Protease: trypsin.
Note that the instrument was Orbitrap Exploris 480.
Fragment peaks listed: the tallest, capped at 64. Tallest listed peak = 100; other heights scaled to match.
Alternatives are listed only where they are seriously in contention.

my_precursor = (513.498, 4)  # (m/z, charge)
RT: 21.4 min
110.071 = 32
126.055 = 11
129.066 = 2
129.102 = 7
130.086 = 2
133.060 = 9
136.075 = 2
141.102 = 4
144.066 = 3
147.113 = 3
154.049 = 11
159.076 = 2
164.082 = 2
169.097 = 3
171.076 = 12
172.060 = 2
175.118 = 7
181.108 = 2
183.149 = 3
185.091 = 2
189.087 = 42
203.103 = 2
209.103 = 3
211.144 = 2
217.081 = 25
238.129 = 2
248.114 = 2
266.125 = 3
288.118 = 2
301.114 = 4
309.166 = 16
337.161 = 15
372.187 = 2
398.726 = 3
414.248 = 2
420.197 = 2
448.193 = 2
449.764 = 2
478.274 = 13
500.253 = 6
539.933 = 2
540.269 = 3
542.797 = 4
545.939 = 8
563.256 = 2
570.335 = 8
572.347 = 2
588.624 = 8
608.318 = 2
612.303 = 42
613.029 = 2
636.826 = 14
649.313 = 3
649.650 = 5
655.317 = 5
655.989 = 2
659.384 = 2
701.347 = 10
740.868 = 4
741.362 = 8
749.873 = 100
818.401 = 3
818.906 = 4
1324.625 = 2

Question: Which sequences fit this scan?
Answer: SEAGAHPEGMEGATRPGLQR (99%)

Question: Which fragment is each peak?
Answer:
  110.071 Imm-H
  129.066 int(AG)
  175.118 y1
  181.108 int(AH-28)
  189.087 a2
  209.103 int(AH)
  217.081 b2
  266.125 int(GAH)
  288.118 b3
  337.161 int(AGAH)
  414.248 y7^2
  449.764 y8^2
  478.274 y9^2
  500.253 y14^3
  542.797 y10^2
  545.939 y15^3
  570.335 y5
  588.624 y17^3
  608.318 y11^2
  612.303 y18^3
  636.826 y12^2
  655.317 y19^3
  701.347 y13^2
  740.868 y14-18^2
  741.362 y14-17^2
  749.873 y14^2
  818.401 y15^2
  818.906 y15^2 iso1

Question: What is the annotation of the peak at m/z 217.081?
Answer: The ion observed at m/z 217.081 is b2. It represents the first 2 residues (SE), charge 1+.

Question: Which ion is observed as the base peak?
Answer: The ion y14^2 gives the peak at m/z 749.873; it corresponds to the last 14 residues (PEGMEGATRPGLQR), charge 2+.